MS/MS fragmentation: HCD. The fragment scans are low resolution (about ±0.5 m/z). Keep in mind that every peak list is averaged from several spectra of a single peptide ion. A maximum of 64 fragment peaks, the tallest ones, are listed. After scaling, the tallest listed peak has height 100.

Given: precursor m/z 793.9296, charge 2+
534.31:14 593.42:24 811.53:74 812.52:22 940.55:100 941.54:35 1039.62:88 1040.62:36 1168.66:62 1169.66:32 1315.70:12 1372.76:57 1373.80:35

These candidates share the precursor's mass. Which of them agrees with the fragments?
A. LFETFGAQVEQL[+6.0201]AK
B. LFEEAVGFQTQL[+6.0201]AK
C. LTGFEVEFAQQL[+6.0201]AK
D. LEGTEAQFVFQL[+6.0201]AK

Answer: C

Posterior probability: 0.99
Annotated peaks: y5 (593.42) | y7 (811.53) | y7 M+1 (812.52) | y8 (940.55) | y8 M+1 (941.54) | y9 (1039.62) | y9 M+1 (1040.62) | y10 (1168.66) | y10 M+1 (1169.66) | y11 (1315.70) | y12 (1372.76) | y12 M+1 (1373.80)